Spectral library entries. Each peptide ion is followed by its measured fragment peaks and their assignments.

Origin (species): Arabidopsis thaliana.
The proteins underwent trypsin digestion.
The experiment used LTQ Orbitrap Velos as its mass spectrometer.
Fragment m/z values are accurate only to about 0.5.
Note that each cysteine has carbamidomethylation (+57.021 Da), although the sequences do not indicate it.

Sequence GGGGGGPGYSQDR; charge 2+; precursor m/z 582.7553
175.2: 2 y1
229.1: 1 b4
253.0: 1
283.7: 1
286.1: 2 b5
290.1: 3 y2
307.2: 2
325.1: 8 b6-H2O
335.2: 2
343.1: 4 b6
355.2: 2
402.4: 2
411.7: 12 y7++
418.2: 5 y3
422.2: 3 b7-H2O
440.3: 8
475.3: 12
505.2: 25 y4
548.4: 18
556.6: 29
557.2: 16
564.3: 72
565.4: 99
570.4: 15
573.5: 100 p-H2O++
574.4: 37
624.2: 4
642.2: 16 b9-H2O
643.3: 6
660.2: 5 b9
664.0: 4
667.7: 4
668.4: 7 y5
677.8: 4
698.1: 3
724.2: 3
725.4: 3 y6
732.7: 3
746.5: 3
780.2: 2
782.0: 2
788.1: 2
805.4: 2
822.4: 29 y7
823.4: 12 y7 M+1
875.5: 2 b11
876.7: 2
879.3: 7 y8
880.5: 5 y8 M+1
922.4: 2
936.5: 2 y9
937.5: 3
990.5: 2 b12
Match confidence: 0.99